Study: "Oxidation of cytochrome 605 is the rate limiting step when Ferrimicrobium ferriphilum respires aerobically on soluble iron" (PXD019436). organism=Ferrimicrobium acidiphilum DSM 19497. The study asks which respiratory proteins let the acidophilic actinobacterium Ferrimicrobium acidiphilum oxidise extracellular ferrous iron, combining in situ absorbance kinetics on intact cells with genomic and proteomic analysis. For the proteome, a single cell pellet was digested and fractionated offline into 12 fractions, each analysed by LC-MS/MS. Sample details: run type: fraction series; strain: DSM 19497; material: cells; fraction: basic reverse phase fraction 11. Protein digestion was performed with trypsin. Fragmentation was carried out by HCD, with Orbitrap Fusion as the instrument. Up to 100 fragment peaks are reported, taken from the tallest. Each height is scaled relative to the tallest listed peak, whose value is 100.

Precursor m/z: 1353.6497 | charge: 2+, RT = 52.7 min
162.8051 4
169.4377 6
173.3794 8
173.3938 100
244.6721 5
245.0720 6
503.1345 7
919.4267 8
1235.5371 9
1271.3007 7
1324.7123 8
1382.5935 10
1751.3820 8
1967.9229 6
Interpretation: TTIDPQIIDDVIFGC[Carbamidomethyl]VSQVGEQSAN (possible, 60%)
Observed mass: 2705.285 Da
Peak labels: y9 = 919.4267 | y12 = 1235.5371 | b12 = 1324.7123 | y13 = 1382.5935